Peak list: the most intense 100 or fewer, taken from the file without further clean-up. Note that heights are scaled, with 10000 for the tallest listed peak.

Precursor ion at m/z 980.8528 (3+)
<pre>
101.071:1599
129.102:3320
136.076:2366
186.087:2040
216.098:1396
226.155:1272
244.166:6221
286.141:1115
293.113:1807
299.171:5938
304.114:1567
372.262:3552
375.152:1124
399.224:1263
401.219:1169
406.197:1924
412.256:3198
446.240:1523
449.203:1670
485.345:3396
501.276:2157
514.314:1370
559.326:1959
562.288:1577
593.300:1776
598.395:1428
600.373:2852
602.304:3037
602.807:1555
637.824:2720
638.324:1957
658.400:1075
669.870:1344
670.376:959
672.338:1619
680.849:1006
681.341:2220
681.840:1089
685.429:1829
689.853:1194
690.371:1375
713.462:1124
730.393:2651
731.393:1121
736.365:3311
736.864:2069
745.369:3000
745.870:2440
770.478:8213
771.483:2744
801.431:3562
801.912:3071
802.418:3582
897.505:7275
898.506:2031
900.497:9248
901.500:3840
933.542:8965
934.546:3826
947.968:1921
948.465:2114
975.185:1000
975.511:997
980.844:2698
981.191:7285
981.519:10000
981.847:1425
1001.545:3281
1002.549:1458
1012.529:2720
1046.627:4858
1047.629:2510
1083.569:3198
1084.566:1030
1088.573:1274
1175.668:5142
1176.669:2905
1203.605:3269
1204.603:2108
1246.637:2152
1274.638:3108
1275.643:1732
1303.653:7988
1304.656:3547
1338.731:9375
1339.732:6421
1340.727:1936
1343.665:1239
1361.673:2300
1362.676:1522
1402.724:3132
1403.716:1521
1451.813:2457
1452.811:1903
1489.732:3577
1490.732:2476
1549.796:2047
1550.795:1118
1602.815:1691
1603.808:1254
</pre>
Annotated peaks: {"244.166": "y2 +PK", "372.262": "y3 +K", "485.345": "y4 +I", "600.373": "y5 +D", "713.462": "y6 +I", "770.478": "y7 +G", "933.542": "y8 +Y", "1046.627": "y9 +L", "1175.668": "y10 +E", "1338.731": "y11 +Y", "669.870": "y11++", "1451.813": "y12 +I", "514.314": "b4", "730.393": "b6 +TD", "801.431": "b7 +A", "401.219": "b7++", "900.497": "b8 +V", "1001.545": "b9 +T", "501.276": "b9++", "1088.573": "b10 +S", "1203.605": "b11 +D", "602.304": "b11++", "1274.638": "b12 +A", "637.824": "b12++", "1361.673": "b13 +S", "681.341": "b13++", "1489.732": "b14 +Q", "745.369": "b14++", "1602.815": "b15 +I", "801.912": "b15++", "947.968": "b17++ +YE", "129.102": "y1-H2O", "226.155": "y2-H2O", "593.300": "b11-H2O++", "1343.665": "b13-H2O", "672.338": "b13-H2O++", "736.365": "b14-H2O++", "216.098": "internal SQ", "286.141": "internal DAV", "293.113": "internal YE", "304.114": "internal TSD", "375.152": "internal TSDA", "399.224": "internal GIDI", "406.197": "internal IYE", "449.203": "internal YGID", "101.071": "Imm-Q", "136.076": "Imm-Y", "602.807": "b11++ 13C", "638.324": "b12++ 13C", "670.376": "y11++ 13C", "681.840": "b13++ 13C", "731.393": "b6 13C", "736.864": "b14-H2O++ 13C", "745.870": "b14++ 13C", "771.483": "y7 13C", "802.418": "b15++ 13C", "901.500": "b8 13C", "934.546": "y8 13C", "948.465": "b17++ 13C", "1002.549": "b9 13C", "1047.629": "y9 13C", "1176.669": "y10 13C", "1204.603": "b11 13C", "1275.643": "b12 13C", "1339.732": "y11 13C", "1340.727": "y11 13C2", "1362.676": "b13 13C", "1452.811": "y12 13C", "1490.732": "b14 13C", "1603.808": "b15 13C"}
Peptide call: LRMLTDAVTSDASQIYELYGIDIKPK
Estimated probability: 99%
Other contenders: none
PTMs: none
Error: +1.8 ppm
Bonds covered: 20 of 25
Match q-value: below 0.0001
Protein match: Transcriptional regulator, MarR family with acetyltransferase activity (Amuc_0834, B2UQD2)
Observed mass: 2939.537 Da
Stretches of unproven order: L1-L4, T5-D6, P25-K26

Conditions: The origin of the sample is Akkermansia muciniphila ATCC BAA-835. Recorded for this sample: strain: MucT (ATCC BAA-835); material: cells; medium: basal medium; treatment: vehicle control; time: 21 h. Digestion: trypsin. Instrument used: Orbitrap Exploris 480. Fragmentation used: HCD.